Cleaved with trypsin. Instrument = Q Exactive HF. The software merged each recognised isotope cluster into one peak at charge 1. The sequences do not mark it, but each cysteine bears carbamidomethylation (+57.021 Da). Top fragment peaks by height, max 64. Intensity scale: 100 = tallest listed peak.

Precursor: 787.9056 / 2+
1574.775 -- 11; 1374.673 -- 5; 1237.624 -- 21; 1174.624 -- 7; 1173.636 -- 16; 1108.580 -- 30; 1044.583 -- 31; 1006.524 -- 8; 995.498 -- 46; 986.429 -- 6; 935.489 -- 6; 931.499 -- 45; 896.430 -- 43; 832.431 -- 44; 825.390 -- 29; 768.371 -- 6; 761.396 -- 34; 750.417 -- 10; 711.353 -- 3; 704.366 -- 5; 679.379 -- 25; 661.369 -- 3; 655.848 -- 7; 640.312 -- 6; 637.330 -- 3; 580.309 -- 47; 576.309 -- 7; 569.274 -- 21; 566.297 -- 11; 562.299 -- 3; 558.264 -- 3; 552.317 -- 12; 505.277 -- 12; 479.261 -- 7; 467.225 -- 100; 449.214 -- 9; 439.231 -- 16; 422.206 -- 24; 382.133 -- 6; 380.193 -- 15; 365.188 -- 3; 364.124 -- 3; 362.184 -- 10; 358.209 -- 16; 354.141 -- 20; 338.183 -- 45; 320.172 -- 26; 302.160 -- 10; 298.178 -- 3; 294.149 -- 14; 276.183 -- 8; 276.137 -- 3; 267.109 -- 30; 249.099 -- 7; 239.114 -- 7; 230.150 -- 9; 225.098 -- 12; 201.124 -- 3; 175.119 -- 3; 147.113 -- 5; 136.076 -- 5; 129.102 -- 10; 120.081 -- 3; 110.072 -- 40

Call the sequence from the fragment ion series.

The uncharged mass of the precursor at m/z 787.9056 (2+) is 1573.797 Da.

y ions read from the C-terminal end; the starting point is water plus a proton (19.018):
y1 147.113: +128.095 = K
y2 294.149: +147.036 = M(+15.99)
y3 365.188: +71.039 = A
y4 422.206: +57.018 = G
y5 569.274: +147.068 = F
y6 640.312: +71.038 = A
y7 711.353: +71.041 = A
y8 768.371: +57.018 = G
y9 825.390: +57.019 = G
y10 896.430: +71.040 = A
y11 995.498: +99.068 = V
y12 1108.580: +113.082 = L/I
y13 1237.624: +129.044 = E
y14 1374.673: +137.049 = H
Last y ion to whole peptide (MH+): 200.13 = a gap that could be L/I + S, or T + V

b ions read from the N-terminal end; the starting point is a proton (1.007):
b2 201.124: +200.117 = a gap that could be L/I + S, or T + V
b3 338.183: +137.059 = H
b4 467.225: +129.042 = E
b5 580.309: +113.084 = L/I
b6 679.379: +99.070 = V
b7 750.417: +71.038 = A
b? 935.489: +185.072 = a gap that could be A + N, or G + Q
b? 1006.524: +71.035 = A

These singly charged ions give only part of the sequence: [gap 200.117]HELVAGGAAFGAM(+15.99)K. Mass does not tell L from I, so L stands for either.

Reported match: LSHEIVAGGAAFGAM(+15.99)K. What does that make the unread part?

200.117 Da is LS, whose residues add up to 200.116.
Its calculated mass is 1573.792 Da, and the precursor gives 1573.797.

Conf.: 99%
Annotated peaks: immonium H (110.072) | immonium F (120.081) | y1-H2O (129.102) | y1 (147.113) | b2 (201.124) | SH internal (225.098) | y2-CH4SO (230.150) | HE-CO internal (239.114) | HE-H2O internal (249.099) | HE internal (267.109) | y2-H2O (276.137) | y2 (294.149) | b3-H2O (320.172) | b3 (338.183) | SHE internal (354.141) | y4-CH4SO (358.209) | HEI-H2O internal (362.184) | y3 (365.188) | HEI internal (380.193) | y4 (422.206) | a4 (439.231) | b4-H2O (449.214) | b4 (467.225) | HEIV internal (479.261) | y5-CH4SO (505.277) | a5 (552.317) | b5-H2O (562.299) | y5 (569.274) | b5 (580.309) | y6 (640.312) | b6-H2O (661.369) | b6 (679.379) | y7 (711.353) | b7 (750.417) | y9-CH4SO (761.396) | y8 (768.371) | y9 (825.390) | y10-CH4SO (832.431) | y10 (896.430) | y11-CH4SO (931.499) | b10 (935.489) | y11 (995.498) | b11 (1006.524) | y12-CH4SO (1044.583) | y12 (1108.580) | y13 (1237.624) | y14 (1374.673)